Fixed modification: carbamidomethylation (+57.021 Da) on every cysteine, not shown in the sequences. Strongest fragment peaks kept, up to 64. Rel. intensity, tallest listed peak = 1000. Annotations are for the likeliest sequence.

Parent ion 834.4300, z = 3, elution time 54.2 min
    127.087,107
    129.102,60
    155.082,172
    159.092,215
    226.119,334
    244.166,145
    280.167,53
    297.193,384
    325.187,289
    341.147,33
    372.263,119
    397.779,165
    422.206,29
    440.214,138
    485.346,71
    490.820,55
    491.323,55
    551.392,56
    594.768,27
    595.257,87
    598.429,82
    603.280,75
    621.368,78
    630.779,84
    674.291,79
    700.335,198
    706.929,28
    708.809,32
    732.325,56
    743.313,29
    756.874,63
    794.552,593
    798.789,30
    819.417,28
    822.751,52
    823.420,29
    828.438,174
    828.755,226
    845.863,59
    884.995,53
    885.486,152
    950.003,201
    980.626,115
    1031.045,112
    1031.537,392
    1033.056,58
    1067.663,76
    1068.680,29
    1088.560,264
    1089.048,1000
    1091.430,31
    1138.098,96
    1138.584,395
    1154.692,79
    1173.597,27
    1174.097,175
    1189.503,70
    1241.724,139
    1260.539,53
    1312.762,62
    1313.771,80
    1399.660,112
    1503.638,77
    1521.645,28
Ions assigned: 1089.048 y19^2+; 794.552 y7; 1138.584 y20^2+; 1031.537 y18^2+; 297.193 a4; 226.119 b3; 325.187 b4; 828.755 prec-NH3^3+; 159.092 imm W; 950.003 y17^2+; 1174.097 y21^2+; 155.082 b2; 397.779 y7^2+; 885.486 y16^2+; 244.166 y2; 1241.724 y11; 440.214 b5; 372.263 y3; 980.626 y8; 127.087 a2; 598.429 y5; 1313.771 y12 13C; 1154.692 y10; 621.368 y11^2+; 1503.638 b15-H2O; 1067.663 y9; 603.280 b6; 485.346 y4; 1189.503 b11; 1312.762 y12; 129.102 y1-H2O; 732.325 b7; 551.392 internal PVILK; 491.323 y8^2+ 13C; 490.820 y8^2+; 1260.539 b12; 422.206 b5-H2O; 1521.645 b15
Call: GPAVDYEN[+0.9840]QDVASSSWPVILKPK
Reliability: 0.50
Lower-ranked matches: GPAVDYENQ[+0.9840]DVASSSWPVILKPK [0.35]
Neutral mass: 2500.268 Da

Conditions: The origin of the sample is Homo sapiens. Fragmentation method: HCD.